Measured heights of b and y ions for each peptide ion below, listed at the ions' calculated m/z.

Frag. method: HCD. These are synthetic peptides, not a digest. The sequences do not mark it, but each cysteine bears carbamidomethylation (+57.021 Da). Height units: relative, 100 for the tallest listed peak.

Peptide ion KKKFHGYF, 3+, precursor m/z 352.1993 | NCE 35
129.102 54 b2++
166.086 100 y1+
257.197 5 b2+
329.150 3 y2+
335.213 4 b5++
363.724 15 b6++
385.292 1 b3+
386.171 1 y3+
445.256 13 b7++
463.748 1 y7++
523.230 1 y4+
669.419 2 b5+
726.441 1 b6+
798.393 1 y6+

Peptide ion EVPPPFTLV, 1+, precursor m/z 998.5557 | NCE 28
229.118 1 b2+
231.170 1 y2+
326.171 1 b3+
332.218 1 y3+
423.224 1 b4+
479.286 1 y4+
520.277 1 b5+
576.339 3 y5+
667.345 1 b6+
673.392 16 y6+
768.393 1 b7+
770.445 100 y7+
869.513 1 y8+
881.477 1 b8+

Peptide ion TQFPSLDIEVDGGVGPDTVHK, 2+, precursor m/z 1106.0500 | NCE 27
230.114 38 b2+
284.172 8 y2+
377.182 18 b3+
484.288 5 y4+
655.323 5 y13++
674.351 4 b6+
696.367 8 y6+
753.389 22 y7+
789.378 5 b7+
825.920 4 y16++
852.457 4 y8+
869.436 6 y17++
902.462 5 b8+
909.479 5 y9+
917.963 100 y18++
966.500 24 y10+
991.497 74 y19++
1031.504 4 b9+
1081.527 21 y11+
1130.573 2 b10+
1180.596 16 y12+
1245.600 3 b11+
1309.638 25 y13+
1422.722 14 y14+
1458.711 4 b14+
1537.749 20 y15+
1650.833 3 y16+
1737.865 4 y17+
1834.918 25 y18+
1981.987 4 y19+

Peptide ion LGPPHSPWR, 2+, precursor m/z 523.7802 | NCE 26
171.113 8 b2+
175.119 10 y1+
341.675 7 y5++
390.201 3 y6++
438.727 100 y7++
458.251 8 y3+
467.238 35 y8++
502.277 3 b5+
545.283 6 y4+
589.309 3 b6+
682.342 4 y5+
779.395 24 y6+

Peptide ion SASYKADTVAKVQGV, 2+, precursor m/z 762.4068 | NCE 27
118.086 5 y1+
159.076 9 b2+
175.108 2 y2+
246.108 17 b3+
303.166 49 y3+
402.235 22 y4+
409.172 9 b4+
530.330 23 y5+
537.267 12 b5+
558.325 24 y11++
561.793 5 b11++
601.367 36 y6+
608.304 32 b6+
611.327 39 b12++
639.856 23 y12++
675.357 100 b13++
683.372 35 y13++
700.435 11 y7+
703.867 26 b14++
718.891 3 y14++
723.331 24 b7+
801.483 19 y8+
824.378 11 b8+
916.510 24 y9+
923.447 33 b9+
987.547 49 y10+
994.484 41 b10+
1115.642 18 y11+
1122.579 27 b11+
1221.647 42 b12+

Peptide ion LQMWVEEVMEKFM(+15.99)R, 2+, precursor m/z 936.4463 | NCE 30
175.119 4 y1+
242.150 100 b2+
373.190 30 b3+
469.223 13 y3+
559.270 14 b4+
597.318 11 y4+
658.338 6 b5+
726.360 5 y5+
750.355 18 y11++
815.875 23 y12++
857.401 19 y6+
956.469 22 y7+
1085.512 17 y8+
1214.554 42 y9+
1313.623 36 y10+
1499.702 5 y11+

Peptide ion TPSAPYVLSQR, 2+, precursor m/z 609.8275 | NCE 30
175.119 8 y1+
199.108 21 b2+
286.140 9 b3+
357.177 17 b4+
390.210 7 y3+
431.743 29 y7++
467.261 4 y8++
503.294 11 y4+
559.304 19 y10++
602.362 6 y5+
716.361 3 b7+
765.425 8 y6+
829.445 2 b8+
862.478 100 y7+
933.515 15 y8+
1020.547 23 y9+

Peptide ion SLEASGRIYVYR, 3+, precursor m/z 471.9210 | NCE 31
175.119 11 y1+
201.123 12 b2+
338.182 1 y2+
437.251 1 y3+
463.764 1 y7++
488.235 5 b5+
507.280 10 y8++
542.799 35 y9++
600.314 9 y4+
607.320 100 y10++
663.862 5 y11++
713.398 4 y5+

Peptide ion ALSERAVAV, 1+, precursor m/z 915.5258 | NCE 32
185.128 11 b2+
189.123 5 y2+
272.160 11 b3+
515.330 74 y5+
557.304 100 b5+
628.341 23 b6+
644.373 9 y6+
727.410 33 b7+
731.405 11 y7+
798.447 60 b8+

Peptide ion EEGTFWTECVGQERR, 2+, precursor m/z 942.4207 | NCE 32
175.119 62 y1+
331.220 26 y2+
417.162 12 b4+
452.725 12 y7++
567.770 12 y9++
645.343 9 y5+
660.809 23 y10++
734.344 19 y11++
784.867 11 y12++
813.378 100 y13++
904.442 12 y7+
1709.722 13 b14+